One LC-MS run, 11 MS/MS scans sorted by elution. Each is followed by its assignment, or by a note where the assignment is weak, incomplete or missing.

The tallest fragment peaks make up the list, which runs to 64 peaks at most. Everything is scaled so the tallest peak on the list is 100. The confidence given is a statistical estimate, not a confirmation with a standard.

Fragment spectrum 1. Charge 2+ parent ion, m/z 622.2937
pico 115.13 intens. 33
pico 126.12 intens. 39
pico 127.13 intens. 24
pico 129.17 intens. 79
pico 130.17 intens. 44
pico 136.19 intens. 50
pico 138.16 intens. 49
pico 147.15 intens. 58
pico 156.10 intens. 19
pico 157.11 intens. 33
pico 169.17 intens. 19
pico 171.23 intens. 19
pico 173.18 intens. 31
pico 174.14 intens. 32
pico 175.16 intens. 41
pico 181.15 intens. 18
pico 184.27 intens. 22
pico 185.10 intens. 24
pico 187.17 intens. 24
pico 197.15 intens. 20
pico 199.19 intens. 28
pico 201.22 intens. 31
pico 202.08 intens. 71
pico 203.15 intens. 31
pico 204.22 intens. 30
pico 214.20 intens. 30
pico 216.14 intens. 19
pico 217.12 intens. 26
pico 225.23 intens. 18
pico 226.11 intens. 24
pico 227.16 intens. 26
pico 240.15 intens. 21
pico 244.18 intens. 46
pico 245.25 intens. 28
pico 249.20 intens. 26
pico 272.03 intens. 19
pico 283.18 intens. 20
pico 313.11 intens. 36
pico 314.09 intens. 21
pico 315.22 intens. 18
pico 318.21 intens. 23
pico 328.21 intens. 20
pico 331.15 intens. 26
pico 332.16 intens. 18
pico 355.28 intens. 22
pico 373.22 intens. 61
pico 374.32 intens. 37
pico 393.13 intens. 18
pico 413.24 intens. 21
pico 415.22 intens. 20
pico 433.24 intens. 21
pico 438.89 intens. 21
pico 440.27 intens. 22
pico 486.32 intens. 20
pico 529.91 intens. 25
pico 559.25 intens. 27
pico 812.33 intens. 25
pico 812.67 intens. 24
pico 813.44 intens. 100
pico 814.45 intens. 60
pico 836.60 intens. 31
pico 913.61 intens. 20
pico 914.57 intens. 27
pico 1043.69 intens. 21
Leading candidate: unidentified
Measured neutral mass: 1242.573 Da

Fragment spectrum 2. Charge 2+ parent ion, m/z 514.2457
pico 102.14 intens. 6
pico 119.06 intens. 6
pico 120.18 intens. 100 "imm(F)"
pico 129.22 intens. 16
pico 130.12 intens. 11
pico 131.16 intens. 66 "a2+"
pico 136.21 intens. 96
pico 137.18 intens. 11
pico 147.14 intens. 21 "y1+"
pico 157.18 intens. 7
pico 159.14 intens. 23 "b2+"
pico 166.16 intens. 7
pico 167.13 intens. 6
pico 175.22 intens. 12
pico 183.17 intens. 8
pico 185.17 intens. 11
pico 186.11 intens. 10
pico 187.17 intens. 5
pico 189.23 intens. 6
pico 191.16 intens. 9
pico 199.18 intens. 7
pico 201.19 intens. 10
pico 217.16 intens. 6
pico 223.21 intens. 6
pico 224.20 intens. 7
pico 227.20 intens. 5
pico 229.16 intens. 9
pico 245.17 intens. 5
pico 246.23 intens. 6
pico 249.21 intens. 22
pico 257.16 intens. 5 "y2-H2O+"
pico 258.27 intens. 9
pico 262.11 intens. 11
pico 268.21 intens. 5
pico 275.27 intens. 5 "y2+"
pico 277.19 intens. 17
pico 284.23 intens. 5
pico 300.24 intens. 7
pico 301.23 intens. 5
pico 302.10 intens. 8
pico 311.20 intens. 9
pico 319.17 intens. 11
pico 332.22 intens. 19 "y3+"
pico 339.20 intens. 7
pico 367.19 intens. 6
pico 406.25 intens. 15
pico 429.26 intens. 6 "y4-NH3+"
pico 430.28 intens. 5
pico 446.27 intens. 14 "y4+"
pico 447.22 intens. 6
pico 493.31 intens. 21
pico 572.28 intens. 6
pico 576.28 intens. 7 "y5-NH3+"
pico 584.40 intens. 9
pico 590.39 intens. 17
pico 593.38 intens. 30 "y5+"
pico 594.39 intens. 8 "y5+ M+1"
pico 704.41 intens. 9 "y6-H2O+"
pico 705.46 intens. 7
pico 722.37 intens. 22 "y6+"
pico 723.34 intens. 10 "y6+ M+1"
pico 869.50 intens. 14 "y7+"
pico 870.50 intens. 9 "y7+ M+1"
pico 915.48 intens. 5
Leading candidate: SAFEFNGQK - 99%
PTMs: none | Formula: C46H66N12O15 | Precursor error: -0.2 ppm | Explained intensity: 42% | Cleavages seen: 7 of 8 | Measured neutral mass: 1026.477 Da | Order not shown by the fragments: S1-A2

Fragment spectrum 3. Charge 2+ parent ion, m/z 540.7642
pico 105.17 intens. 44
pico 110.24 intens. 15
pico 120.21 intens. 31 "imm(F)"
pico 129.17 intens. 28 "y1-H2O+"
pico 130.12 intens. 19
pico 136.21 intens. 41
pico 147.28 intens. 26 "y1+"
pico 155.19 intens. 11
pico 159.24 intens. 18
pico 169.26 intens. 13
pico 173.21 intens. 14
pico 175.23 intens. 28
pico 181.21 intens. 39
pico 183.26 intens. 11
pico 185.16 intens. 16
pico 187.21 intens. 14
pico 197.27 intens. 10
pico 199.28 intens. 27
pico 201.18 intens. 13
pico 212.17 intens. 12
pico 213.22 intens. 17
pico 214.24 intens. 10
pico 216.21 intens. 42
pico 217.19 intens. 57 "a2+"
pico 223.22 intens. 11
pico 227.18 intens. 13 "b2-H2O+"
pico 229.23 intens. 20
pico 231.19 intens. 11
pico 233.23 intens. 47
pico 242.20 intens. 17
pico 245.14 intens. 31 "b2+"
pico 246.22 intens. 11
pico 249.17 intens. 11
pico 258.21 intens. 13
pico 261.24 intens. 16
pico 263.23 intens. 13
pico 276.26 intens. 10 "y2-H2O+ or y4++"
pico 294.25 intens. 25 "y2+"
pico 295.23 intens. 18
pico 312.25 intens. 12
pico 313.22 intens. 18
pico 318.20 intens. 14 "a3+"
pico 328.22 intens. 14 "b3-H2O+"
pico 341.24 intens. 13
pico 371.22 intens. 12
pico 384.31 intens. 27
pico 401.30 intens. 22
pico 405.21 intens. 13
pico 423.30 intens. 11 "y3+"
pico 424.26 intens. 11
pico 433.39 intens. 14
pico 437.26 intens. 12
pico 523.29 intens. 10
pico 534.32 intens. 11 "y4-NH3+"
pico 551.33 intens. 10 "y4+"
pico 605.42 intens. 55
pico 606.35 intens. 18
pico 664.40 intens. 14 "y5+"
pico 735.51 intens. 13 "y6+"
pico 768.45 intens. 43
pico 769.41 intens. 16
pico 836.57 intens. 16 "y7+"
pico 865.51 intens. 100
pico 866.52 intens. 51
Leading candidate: DETALQEFK - 98%
PTMs: none | Formula: C47H73N11O18 | Precursor error: +0.3 ppm | Explained intensity: 24% | Cleavages seen: 7 of 8 | Measured neutral mass: 1079.514 Da | Order not shown by the fragments: D1-E2

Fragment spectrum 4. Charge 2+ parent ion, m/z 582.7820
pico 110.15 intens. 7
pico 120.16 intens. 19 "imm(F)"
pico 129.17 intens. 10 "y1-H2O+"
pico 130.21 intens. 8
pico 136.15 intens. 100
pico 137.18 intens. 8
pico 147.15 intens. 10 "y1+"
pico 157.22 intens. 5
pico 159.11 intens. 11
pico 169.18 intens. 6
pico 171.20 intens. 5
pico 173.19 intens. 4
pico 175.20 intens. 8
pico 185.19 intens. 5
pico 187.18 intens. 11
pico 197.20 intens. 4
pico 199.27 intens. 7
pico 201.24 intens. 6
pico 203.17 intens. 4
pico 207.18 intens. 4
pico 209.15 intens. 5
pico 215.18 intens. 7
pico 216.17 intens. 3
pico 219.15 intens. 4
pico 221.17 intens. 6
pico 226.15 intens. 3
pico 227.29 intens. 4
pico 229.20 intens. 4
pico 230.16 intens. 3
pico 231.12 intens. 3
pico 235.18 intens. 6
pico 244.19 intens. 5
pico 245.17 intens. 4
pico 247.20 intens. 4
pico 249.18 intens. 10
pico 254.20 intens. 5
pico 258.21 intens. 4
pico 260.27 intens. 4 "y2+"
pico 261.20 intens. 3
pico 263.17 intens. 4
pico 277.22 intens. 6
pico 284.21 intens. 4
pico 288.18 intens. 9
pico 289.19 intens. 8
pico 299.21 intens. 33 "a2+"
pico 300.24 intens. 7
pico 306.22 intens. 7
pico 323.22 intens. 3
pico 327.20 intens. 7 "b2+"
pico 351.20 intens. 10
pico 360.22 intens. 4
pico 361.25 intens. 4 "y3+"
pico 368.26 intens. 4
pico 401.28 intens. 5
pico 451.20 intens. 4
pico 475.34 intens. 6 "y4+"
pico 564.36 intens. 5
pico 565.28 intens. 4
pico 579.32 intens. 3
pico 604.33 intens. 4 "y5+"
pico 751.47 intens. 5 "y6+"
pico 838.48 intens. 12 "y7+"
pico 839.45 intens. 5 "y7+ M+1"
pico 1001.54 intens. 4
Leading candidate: YYSFENTLK - 99%
PTMs: none | Formula: C55H77N11O17 | Precursor error: -0.4 ppm | Explained intensity: 24% | Cleavages seen: 7 of 8 | Measured neutral mass: 1163.549 Da | Order not shown by the fragments: none

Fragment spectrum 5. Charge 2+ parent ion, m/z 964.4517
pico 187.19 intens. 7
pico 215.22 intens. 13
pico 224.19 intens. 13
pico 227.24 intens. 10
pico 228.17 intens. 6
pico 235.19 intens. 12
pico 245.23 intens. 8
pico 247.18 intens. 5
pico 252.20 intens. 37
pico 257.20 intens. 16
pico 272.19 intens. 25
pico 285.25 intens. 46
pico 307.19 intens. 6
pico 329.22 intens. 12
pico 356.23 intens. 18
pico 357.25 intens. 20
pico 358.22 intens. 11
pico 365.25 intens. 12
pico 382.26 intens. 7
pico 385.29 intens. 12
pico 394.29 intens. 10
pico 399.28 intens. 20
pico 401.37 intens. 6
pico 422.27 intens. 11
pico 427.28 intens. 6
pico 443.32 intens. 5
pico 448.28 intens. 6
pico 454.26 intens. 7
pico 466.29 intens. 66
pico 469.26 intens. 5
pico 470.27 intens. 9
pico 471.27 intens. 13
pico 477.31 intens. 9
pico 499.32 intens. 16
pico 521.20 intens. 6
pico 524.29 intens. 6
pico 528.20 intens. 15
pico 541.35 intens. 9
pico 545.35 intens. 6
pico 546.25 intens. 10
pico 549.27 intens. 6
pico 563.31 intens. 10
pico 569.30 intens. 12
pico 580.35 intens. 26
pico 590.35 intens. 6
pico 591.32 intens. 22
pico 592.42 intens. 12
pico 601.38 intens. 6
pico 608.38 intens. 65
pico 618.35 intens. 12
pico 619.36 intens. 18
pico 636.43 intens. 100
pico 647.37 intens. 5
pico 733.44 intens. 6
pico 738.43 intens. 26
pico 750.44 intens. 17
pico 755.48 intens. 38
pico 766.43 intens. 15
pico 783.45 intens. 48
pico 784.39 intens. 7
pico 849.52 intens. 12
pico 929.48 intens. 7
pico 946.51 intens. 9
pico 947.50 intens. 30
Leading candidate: not identified
Measured neutral mass: 1926.889 Da

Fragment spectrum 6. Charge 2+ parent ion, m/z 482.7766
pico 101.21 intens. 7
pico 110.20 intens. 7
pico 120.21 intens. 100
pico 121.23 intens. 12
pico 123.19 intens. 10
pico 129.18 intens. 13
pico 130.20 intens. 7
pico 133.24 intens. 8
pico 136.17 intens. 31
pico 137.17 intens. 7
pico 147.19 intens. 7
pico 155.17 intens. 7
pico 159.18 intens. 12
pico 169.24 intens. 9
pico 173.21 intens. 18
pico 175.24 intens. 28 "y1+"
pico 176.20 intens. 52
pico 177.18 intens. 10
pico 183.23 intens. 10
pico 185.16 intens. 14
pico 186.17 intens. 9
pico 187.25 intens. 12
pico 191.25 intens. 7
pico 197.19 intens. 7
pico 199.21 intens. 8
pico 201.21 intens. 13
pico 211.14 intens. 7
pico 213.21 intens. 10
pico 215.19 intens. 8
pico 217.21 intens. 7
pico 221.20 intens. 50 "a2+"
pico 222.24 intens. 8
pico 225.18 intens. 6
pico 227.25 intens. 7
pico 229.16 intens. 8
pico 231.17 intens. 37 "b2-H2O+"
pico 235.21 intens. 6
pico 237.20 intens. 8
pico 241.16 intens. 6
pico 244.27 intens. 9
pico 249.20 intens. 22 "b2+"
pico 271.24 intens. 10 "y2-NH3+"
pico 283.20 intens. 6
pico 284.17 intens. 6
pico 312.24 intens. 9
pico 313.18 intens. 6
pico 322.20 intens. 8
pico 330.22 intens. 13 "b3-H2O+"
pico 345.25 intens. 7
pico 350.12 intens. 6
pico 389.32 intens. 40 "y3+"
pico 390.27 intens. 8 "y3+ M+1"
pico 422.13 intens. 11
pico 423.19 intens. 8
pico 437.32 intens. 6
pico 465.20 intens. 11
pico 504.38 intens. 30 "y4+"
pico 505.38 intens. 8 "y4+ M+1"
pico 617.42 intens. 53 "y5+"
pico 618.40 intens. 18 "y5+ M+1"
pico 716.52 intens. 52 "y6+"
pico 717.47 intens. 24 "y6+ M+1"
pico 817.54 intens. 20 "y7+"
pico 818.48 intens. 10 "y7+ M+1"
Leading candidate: FTVLDTLR - 98%
PTMs: none | Formula: C44H73N11O13 | Precursor error: -0.3 ppm | Explained intensity: 43% | Cleavages seen: 6 of 7 | Measured neutral mass: 963.539 Da | Order not shown by the fragments: T6-L7

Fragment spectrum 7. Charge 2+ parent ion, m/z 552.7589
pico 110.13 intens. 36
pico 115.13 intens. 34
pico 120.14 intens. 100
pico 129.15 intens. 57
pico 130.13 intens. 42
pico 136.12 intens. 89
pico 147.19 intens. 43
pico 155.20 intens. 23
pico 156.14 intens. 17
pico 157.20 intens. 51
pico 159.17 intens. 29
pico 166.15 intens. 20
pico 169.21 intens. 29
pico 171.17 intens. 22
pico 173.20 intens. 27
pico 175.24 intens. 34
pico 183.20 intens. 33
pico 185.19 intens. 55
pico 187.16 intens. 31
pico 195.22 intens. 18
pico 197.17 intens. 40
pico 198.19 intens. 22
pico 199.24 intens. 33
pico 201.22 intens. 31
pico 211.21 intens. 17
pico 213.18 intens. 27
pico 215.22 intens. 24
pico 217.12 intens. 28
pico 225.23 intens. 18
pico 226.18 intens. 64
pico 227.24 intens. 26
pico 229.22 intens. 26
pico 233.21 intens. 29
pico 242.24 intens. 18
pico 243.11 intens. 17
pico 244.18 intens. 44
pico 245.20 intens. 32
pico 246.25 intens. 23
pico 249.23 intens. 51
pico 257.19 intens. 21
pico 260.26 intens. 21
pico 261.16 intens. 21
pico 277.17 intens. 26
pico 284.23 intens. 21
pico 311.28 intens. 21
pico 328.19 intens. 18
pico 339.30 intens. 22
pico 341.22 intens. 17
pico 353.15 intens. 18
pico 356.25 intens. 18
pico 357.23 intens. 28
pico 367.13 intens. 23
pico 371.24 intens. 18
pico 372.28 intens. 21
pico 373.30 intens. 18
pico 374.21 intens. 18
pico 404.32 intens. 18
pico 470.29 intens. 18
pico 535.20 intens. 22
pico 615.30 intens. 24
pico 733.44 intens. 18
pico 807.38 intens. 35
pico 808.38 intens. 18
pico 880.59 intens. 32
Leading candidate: no peptide assigned
Measured neutral mass: 1103.503 Da

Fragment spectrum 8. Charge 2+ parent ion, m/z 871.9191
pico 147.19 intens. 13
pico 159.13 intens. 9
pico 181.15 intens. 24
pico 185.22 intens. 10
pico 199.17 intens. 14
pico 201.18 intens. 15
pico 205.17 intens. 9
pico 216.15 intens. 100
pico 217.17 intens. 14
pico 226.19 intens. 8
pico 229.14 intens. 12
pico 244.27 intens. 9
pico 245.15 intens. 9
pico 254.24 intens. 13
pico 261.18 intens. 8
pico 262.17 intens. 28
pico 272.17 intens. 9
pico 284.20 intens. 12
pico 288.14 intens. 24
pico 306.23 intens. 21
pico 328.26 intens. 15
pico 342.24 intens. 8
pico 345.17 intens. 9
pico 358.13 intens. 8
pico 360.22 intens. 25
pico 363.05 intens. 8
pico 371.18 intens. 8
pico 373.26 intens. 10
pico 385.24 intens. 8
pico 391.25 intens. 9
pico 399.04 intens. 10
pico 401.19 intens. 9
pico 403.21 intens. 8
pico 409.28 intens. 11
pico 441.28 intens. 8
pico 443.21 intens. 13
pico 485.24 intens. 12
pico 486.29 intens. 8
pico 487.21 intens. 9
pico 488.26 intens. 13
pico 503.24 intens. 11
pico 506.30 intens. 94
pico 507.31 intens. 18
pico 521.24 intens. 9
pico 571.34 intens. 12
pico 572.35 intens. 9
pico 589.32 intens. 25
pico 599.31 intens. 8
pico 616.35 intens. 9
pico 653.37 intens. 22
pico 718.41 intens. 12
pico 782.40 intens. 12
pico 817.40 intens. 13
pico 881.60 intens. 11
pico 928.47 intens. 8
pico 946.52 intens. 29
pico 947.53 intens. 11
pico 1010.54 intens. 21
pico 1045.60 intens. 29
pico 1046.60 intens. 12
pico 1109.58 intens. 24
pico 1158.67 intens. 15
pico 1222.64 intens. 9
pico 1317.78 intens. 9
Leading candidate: no peptide assigned
Measured neutral mass: 1741.824 Da

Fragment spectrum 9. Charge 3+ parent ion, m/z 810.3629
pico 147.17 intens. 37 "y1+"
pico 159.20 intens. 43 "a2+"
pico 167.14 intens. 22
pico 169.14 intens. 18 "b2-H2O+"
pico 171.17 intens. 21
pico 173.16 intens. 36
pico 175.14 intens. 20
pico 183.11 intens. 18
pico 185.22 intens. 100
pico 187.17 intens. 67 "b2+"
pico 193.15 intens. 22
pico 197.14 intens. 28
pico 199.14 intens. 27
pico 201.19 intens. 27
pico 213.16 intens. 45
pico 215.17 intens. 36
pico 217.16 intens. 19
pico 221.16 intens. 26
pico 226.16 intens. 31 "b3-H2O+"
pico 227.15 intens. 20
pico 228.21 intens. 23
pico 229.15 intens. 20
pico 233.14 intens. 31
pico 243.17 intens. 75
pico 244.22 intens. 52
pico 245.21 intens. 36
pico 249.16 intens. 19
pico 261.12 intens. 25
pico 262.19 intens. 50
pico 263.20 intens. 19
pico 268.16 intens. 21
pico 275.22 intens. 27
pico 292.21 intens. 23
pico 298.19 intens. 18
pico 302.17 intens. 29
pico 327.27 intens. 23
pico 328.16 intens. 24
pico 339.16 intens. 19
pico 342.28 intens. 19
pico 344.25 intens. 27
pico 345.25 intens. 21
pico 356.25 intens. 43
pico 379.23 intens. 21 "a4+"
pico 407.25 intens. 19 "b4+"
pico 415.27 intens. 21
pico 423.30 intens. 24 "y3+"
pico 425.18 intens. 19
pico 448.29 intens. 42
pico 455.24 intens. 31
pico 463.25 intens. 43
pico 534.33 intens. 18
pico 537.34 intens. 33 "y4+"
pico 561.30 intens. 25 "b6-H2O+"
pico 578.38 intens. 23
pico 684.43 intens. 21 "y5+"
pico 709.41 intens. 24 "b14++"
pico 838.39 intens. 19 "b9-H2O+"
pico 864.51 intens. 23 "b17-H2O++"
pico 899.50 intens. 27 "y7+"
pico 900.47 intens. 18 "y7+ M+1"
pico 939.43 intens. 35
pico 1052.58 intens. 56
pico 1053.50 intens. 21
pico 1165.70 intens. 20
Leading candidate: DAGYATGYGEDETSLNTFNYLK - 90%
PTMs: none | Formula: C107H153N25O40 | Precursor error: -1.6 ppm | Explained intensity: 24% | Cleavages seen: 8 of 21 | Measured neutral mass: 2428.067 Da | Order not shown by the fragments: D1-A2, G3-Y4, A5-S14, N16-T17, Y20-L21

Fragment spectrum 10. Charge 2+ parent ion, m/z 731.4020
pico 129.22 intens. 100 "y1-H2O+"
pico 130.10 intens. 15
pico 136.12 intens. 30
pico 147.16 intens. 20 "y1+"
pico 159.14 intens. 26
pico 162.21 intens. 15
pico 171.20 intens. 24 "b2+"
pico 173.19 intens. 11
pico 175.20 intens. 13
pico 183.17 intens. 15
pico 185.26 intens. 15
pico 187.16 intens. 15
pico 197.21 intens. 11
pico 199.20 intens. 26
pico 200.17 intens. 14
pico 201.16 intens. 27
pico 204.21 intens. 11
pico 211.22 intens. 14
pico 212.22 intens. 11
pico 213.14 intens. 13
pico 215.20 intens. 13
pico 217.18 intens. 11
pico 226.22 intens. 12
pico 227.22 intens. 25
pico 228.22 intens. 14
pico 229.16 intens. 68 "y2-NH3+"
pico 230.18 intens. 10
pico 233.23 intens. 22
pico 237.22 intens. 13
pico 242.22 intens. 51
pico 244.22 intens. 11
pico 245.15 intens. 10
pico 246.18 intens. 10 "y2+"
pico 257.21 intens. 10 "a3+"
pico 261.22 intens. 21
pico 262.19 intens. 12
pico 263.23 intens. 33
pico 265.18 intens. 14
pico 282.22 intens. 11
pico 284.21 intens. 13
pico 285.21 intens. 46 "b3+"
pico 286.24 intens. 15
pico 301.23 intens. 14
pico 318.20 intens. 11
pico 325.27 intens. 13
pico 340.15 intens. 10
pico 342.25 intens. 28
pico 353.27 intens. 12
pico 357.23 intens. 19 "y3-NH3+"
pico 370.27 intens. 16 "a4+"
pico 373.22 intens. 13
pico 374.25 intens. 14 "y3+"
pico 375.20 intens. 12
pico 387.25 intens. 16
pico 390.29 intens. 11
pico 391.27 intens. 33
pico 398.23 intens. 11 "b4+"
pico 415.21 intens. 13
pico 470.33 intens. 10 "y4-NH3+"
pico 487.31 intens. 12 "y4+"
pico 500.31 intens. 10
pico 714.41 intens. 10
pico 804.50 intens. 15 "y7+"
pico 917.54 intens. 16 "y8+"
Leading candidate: LGNLFLSDDLQVK - 99%
PTMs: none | Formula: C66H108N16O21 | Precursor error: +1.3 ppm | Explained intensity: 33% | Cleavages seen: 9 of 12 | Measured neutral mass: 1460.789 Da | Order not shown by the fragments: L1-G2, S7-D9

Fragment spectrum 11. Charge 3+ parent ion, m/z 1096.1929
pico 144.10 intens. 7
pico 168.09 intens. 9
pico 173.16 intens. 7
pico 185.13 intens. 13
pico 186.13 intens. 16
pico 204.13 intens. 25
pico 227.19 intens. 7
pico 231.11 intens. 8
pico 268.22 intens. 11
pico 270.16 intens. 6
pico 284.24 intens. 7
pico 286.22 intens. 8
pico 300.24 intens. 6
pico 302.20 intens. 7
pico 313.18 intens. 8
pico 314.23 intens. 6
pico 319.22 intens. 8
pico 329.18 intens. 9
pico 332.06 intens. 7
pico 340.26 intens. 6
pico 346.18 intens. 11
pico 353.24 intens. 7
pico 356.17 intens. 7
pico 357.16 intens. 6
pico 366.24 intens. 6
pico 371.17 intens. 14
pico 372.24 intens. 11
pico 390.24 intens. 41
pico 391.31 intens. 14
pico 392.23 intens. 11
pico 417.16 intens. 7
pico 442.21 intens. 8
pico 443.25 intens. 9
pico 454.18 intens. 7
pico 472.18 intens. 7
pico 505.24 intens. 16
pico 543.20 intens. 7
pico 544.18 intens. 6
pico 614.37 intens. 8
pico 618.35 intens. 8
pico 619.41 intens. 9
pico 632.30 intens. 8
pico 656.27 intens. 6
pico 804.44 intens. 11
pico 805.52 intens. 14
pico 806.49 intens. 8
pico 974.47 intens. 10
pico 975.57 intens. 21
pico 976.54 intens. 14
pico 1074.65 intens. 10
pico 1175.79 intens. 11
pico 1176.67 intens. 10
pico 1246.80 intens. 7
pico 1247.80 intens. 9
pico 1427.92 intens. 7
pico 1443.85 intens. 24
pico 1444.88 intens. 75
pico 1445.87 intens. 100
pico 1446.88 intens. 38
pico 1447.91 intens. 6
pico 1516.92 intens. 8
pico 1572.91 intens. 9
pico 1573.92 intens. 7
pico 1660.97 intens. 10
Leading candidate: unassigned
Measured neutral mass: 3285.557 Da

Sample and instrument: Origin (species): Apis mellifera. Sample conditions: material: hemocytes; extract: cell-surface tryptic shaving peptides. The proteins were cleaved with trypsin. The measurements used Orbitrap Exploris 240 as the mass spectrometer and HCD for fragmentation. Fragment m/z values are accurate only to about 0.5.